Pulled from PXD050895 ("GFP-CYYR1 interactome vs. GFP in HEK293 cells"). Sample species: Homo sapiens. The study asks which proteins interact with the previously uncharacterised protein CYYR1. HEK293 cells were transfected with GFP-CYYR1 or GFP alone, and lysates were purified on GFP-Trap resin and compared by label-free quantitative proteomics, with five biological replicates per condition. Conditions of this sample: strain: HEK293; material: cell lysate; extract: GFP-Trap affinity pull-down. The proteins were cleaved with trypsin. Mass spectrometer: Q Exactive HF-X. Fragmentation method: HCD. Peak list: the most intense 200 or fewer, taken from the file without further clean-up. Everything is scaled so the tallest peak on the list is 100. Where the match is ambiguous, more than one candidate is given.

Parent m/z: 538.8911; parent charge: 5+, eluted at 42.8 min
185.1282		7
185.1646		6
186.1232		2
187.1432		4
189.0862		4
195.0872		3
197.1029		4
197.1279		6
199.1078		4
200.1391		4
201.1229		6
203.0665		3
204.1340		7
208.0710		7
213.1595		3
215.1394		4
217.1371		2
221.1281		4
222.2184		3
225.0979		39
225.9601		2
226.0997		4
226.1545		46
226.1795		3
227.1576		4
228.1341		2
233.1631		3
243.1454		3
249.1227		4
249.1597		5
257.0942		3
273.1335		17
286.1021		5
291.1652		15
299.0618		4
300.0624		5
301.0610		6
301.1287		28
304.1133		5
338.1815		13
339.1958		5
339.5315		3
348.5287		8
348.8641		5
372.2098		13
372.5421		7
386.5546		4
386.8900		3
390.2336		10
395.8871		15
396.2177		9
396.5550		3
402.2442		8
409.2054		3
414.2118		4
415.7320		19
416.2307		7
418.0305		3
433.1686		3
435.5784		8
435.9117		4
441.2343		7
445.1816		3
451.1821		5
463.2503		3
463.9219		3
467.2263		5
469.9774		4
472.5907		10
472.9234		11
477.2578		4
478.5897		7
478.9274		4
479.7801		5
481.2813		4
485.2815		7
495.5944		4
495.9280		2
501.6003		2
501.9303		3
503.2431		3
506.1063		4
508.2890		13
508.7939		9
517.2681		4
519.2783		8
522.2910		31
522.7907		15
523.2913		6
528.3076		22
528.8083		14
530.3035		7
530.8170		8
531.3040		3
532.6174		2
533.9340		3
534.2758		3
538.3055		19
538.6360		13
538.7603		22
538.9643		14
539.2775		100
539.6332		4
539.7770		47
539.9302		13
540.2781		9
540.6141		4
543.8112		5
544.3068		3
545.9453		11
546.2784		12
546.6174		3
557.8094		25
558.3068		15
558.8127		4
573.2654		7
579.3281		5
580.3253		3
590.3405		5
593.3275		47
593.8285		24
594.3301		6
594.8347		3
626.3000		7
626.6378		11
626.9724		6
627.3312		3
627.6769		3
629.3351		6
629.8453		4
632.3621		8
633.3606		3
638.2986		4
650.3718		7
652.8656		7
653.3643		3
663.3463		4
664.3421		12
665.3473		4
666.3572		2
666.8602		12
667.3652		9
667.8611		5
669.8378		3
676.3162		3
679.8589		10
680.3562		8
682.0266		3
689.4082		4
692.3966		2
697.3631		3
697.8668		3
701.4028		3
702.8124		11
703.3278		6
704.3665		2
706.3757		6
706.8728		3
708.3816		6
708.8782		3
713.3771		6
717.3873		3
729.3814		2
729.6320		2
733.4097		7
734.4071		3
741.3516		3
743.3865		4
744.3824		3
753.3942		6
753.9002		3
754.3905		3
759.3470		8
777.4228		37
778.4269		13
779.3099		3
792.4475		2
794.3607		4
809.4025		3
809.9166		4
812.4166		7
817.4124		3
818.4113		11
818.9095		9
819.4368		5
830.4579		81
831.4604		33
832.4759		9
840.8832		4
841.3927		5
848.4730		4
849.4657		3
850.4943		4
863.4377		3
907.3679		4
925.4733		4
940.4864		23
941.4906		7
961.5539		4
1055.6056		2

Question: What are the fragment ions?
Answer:
y2 +GK: 204.1340
y3 +S: 291.1652
y4 +V: 390.2336
y5 +E: 519.2783
y6 +I: 632.3621
y7 +T: 733.4097
y8 +P: 830.4579
y8++: 415.7320
y9++ +K: 479.7801
y10 +P: 1055.6056
y10++: 528.3076
y12++ +SD: 629.3351
y13++ +T: 679.8589
y14++ +F: 753.3942
b2 +SH: 225.0979
b3 +I: 338.1815
b4 +E: 467.2263
b9++: 522.2910
b9+++: 348.5287
b10++ +A: 557.8094
b10+++: 372.2098
b11++ +A: 593.3275
b11+++: 395.8871
b12++ +F: 666.8602
b13++ +T: 717.3873
b13+++: 478.5897
b15++ +SD: 818.4113
b15+++: 545.9453
y2-H2O: 186.1232
b7-NH3: 832.4759
b13-H2O++: 708.3816
b15-H2O++: 809.4025
a2: 197.1029
int. TI-CO: 187.1432
int. TS: 189.0862
int. GH: 195.0872
int. TI-H2O: 197.1279
int. PT: 199.1078
int. SD: 203.0665
int. TI: 215.1394
int. FT-CO: 221.1281
int. PK: 226.1545
int. FT: 249.1227
int. TSD-H2O: 286.1021
int. TSD: 304.1133
int. PTIE: 441.2343
int. FTSD: 451.1821
int. PTIEVS: 627.3312
b2 13C: 226.0997
int. PK 13C: 227.1576
b9+++ 13C: 348.8641
b10+++ 13C: 372.5421
b11+++ 13C: 396.2177
b11+++ 13C2: 396.5550
y8++ 13C: 416.2307
b13+++ 13C: 478.9274
b9++ 13C: 522.7907
b9++ 13C2: 523.2913
y10++ 13C: 528.8083
b15+++ 13C: 546.2784
b15+++ 13C2: 546.6174
b10++ 13C: 558.3068
b10++ 13C2: 558.8127
b11++ 13C: 593.8285
b11++ 13C2: 594.3301
b11++ 13C3: 594.8347
y6 13C: 633.3606
b12++ 13C: 667.3652
b12++ 13C2: 667.8611
y13++ 13C: 680.3562
b13-H2O++ 13C: 708.8782
y7 13C: 734.4071
y14++ 13C: 753.9002
b15++ 13C: 818.9095
y8 13C: 831.4604

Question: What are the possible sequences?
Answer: SHIEIIRGHAAFTSDPKPTIEVSGK
Probability correct: 0.99

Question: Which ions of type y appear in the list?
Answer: y2, y3, y4, y5, y6, y7, y8, y9, y10, y12, y13 and y14.